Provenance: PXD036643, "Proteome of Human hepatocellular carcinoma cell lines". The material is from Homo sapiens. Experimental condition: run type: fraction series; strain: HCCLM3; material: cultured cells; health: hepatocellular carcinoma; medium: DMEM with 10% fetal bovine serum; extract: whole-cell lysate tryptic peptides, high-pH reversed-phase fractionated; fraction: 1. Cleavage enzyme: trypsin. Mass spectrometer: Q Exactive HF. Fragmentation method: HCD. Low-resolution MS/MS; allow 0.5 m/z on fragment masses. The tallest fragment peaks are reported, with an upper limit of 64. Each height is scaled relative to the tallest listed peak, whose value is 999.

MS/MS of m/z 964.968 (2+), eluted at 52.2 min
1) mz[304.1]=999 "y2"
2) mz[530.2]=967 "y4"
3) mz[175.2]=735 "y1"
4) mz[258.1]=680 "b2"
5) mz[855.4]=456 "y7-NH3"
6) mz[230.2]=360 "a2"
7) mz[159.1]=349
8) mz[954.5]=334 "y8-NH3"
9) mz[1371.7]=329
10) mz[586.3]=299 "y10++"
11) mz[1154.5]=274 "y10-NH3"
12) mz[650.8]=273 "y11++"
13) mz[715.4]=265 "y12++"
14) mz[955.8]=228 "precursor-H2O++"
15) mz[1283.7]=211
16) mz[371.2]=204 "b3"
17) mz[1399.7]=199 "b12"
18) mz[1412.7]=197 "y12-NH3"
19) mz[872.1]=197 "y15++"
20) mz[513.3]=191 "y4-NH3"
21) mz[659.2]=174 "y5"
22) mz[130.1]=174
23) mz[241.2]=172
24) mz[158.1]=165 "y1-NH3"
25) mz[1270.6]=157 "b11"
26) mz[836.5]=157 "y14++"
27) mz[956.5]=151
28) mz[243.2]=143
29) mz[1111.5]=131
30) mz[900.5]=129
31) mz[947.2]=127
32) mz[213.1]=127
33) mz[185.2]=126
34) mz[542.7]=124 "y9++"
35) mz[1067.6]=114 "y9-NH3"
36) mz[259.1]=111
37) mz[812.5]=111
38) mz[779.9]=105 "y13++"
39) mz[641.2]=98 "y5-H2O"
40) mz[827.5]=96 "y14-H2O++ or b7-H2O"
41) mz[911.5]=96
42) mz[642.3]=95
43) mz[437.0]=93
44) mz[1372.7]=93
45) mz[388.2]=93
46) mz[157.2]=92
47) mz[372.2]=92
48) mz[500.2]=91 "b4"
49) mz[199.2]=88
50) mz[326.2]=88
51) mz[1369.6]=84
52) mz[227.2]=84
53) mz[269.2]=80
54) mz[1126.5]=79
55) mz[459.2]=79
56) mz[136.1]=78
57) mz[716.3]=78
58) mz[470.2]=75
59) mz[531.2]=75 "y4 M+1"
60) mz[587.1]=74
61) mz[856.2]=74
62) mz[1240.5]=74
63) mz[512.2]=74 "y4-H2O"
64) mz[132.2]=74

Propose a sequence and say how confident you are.
WALEEESLVGREPEER (confident, 99%)

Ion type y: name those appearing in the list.
y1, y2, y4, y5, y9, y10, y11, y12, y13, y14 and y15.

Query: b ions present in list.
b2, b3, b4, b11 and b12.